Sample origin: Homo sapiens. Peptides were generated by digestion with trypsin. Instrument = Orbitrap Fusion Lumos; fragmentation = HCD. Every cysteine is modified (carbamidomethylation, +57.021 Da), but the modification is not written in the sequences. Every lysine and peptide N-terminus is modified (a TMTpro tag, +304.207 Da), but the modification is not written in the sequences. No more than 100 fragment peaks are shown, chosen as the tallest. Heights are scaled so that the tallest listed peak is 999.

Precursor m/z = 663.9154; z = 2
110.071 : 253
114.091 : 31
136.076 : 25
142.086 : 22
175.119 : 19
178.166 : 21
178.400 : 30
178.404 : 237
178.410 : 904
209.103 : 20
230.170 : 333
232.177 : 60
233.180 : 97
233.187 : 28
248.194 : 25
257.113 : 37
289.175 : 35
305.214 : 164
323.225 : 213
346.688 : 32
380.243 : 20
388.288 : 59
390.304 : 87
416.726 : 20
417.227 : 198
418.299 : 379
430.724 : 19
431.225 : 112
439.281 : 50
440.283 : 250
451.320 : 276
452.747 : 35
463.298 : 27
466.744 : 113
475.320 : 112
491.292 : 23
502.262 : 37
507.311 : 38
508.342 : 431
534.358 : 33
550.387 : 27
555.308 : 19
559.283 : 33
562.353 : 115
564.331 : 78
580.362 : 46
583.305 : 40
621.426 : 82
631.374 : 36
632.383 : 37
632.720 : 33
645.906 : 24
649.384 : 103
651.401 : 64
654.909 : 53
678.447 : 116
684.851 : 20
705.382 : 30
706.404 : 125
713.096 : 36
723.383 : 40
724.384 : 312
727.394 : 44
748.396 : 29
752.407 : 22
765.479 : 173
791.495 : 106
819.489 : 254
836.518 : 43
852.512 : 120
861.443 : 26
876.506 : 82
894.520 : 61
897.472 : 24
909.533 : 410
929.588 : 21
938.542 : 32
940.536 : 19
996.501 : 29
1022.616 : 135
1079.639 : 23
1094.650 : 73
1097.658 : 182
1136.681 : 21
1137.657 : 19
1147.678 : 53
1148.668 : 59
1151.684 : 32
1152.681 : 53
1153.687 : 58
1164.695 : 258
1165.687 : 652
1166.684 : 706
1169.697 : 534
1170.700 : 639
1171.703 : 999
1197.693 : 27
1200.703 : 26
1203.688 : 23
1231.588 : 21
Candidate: LGSSGIGK
P(correct): 0.99
Mods: only the fixed ones
Monoisotopic mass: 1325.8164 Da
Protein match: Mitochondrial disaggregase (CLPB, Q9H078)
Residues: 380-387
Species: Homo sapiens
Neutral mass: 1325.816 Da
Termini: one end was not made by the enzyme
Order not fixed by the main ion series: none
Fragment annotation: 451.320 = y_1+; 508.342 = y_2+; 621.426 = y_3+; 678.447 = y_4+; 765.479 = y_5+; 852.512 = y_6+; 909.533 = y_7+; 418.299 = b_1+; 475.320 = b_2+; 562.353 = b_3+; 649.384 = b_4+; 706.404 = b_5+; 819.489 = b_6+; 876.506 = b_7+; 631.374 = b_4-H2O+; 390.304 = a_1+; 534.358 = a_3+; 791.495 = a_6+; 654.909 = prec-H2O++; 305.214 = whole tag